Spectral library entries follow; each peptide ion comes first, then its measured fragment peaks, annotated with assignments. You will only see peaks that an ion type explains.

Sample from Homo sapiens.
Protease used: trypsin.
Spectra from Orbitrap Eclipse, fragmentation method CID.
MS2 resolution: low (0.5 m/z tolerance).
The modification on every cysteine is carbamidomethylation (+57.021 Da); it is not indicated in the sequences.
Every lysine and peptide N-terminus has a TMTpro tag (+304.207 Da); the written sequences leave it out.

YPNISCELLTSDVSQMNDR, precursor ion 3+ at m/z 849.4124
    404.19 (13) = y3+
    468.33 (27) = b1+
    535.20 (48) = y4+
    536.25 (10) = y4+ M+1
    547.36 (13) = b2-H2O+
    584.96 (23) = b7++
    641.48 (55) = b8++
    663.19 (40) = y5+
    664.10 (15) = y5+ M+1
    697.81 (47) = b9++
    732.31 (15) = y6-H2O+
    739.55 (19) = b10-H2O++
    748.58 (100) = b10++
    750.28 (63) = y6+
    751.31 (21) = y6+ M+1
    783.11 (69) = b11-H2O++
    792.49 (17) = b4+
    899.14 (62) = b13++
    942.60 (33) = b14++
    964.48 (27) = y8+
    1006.71 (10) = b15++
    1072.25 (58) = b16++
    1152.49 (29) = y10+
    1153.50 (11) = y10+ M+1
    1281.64 (12) = b8+
    1394.74 (10) = b9+
Est. probability: 99%

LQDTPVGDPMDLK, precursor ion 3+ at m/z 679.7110
    451.34 (86) = y1+
    452.30 (9) = y1+ M+1
    454.34 (36) = y5++
    479.71 (8) = b6++
    511.98 (7) = y6++
    540.46 (19) = y7++
    564.42 (100) = y2+
    565.44 (12) = y2+ M+1
    614.39 (15) = b9++
    638.48 (19) = y9++
    643.42 (9) = b3-H2O+
    661.43 (29) = b3+
    728.48 (9) = b11-H2O++
    737.42 (16) = b11++ or y11-H2O++
    762.43 (22) = b4+
    763.46 (7) = b4+ M+1
    793.99 (50) = b12++
    907.54 (15) = y5+
    908.57 (5) = y5+ M+1
    958.57 (18) = b6+
    959.55 (5) = b6+ M+1
    1015.55 (5) = b7+
    1079.60 (4) = y7+
    1130.60 (26) = b8+
    1131.63 (6) = b8+ M+1
Est. probability: 99%

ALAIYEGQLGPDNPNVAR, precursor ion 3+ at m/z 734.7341
    246.20 (4) = y2+
    441.85 (6) = y8++
    470.35 (9) = y9++
    483.38 (20) = b6++
    511.89 (13) = b7++
    526.88 (8) = y10++
    556.35 (15) = y5+
    557.34 (3) = y5+ M+1
    575.94 (24) = b8++
    591.04 (3) = y11++
    619.50 (6) = y12++
    623.58 (12) = b9-H2O++
    632.56 (100) = b9++
    661.01 (47) = b10++
    670.38 (4) = y6+
    673.48 (15) = b4+
    674.50 (5) = b4+ M+1
    684.01 (3) = y13++
    824.12 (5) = b13++
    836.51 (9) = b5+
    837.52 (3) = b5+ M+1
    882.46 (34) = y8+
    883.48 (15) = y8+ M+1
    922.42 (3) = y9-NH3+
    939.45 (62) = y9+
    940.47 (28) = y9+ M+1
    965.52 (5) = b6+
    966.55 (2) = b6+ M+1
    979.25 (37) = b16++
    1022.64 (3) = b7+
    1052.52 (5) = y10+
    1150.62 (5) = b8+
    1151.59 (3) = b8+ M+1
    1263.70 (6) = b9+
    1264.71 (5) = b9+ M+1
    1320.74 (4) = b10+
    1321.74 (2) = b10+ M+1
Est. probability: 99%

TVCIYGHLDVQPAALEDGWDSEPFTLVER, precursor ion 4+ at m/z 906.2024
    304.15 (4) = y2+
    403.26 (7) = y3+
    516.28 (6) = y4+
    617.36 (5) = y5+
    682.45 (7) = b9++
    689.94 (5) = y11++
    732.04 (24) = b10++
    796.03 (100) = b11++
    840.80 (15) = y14++
    861.47 (58) = y7+
    862.46 (26) = y7+ M+1
    880.21 (21) = b13++
    915.68 (26) = b14++
    972.20 (33) = b15++
    990.52 (10) = y8+
    991.50 (5) = y8+ M+1
    1036.66 (26) = b16++
    1077.50 (12) = y9+
    1078.58 (8) = y9+ M+1
    1094.28 (12) = b17++
    1122.67 (24) = b18++
    1174.57 (4) = y10-H2O+
    1192.53 (14) = y10+
    1193.50 (7) = y10+ M+1
    1215.80 (4) = b19++
    1273.34 (5) = b20++
    1381.44 (18) = b22++
Est. probability: 99%

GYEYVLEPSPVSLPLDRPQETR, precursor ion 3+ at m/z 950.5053
    393.82 (29) = y6++
    630.33 (10) = y5+
    654.40 (7) = b3+
    754.55 (5) = y13++
    786.41 (13) = y6+
    787.39 (7) = y6+ M+1
    817.47 (9) = b4+
    846.69 (100) = y15++
    901.62 (6) = y7+
    902.63 (4) = y7+ M+1
    916.50 (13) = b5+
    917.45 (6) = b5+ M+1
    918.75 (12) = b14++
    967.87 (4) = y17++
    1017.14 (5) = y18++
    1029.56 (8) = b6+
    1094.50 (7) = y9-NH3+
    1095.59 (5) = y9-NH3+ M+1
    1098.85 (17) = y19++
    1130.61 (4) = a7+
    1158.58 (49) = b7+
    1159.58 (19) = b7+ M+1
    1163.04 (6) = y20++
    1244.78 (5) = y21++
    1287.90 (25) = b20++
    1338.52 (10) = b21++
Est. probability: 99%